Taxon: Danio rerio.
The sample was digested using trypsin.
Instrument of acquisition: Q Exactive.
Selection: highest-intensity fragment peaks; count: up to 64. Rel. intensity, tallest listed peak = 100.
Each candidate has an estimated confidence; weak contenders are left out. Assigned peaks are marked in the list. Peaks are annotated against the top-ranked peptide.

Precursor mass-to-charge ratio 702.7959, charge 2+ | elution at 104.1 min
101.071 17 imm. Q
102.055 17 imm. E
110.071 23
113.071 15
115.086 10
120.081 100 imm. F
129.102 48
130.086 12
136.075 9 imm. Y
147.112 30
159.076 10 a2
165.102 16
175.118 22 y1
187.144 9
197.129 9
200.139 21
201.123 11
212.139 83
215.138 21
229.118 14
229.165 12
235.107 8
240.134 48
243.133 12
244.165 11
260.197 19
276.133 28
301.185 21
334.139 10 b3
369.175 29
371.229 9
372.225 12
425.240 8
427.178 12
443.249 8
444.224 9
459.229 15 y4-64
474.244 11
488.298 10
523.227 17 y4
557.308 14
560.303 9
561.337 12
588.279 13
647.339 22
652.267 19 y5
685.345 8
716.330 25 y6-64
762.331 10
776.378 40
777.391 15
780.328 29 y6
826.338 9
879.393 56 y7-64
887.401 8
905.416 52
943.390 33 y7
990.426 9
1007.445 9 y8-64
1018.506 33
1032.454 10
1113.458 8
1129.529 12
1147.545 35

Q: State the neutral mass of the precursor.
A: 1403.577 Da, from (m/z − 1.00728) × 2.

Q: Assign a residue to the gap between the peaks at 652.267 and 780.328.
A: That is a gap of 128.061, so it matches glutamine (Q) (residue mass 128.059).

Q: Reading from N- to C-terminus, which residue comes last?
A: Arginine, symbol R.

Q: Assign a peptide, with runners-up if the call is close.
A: ADFQYQESNM[Oxidation]R, 0.99

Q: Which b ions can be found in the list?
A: b3.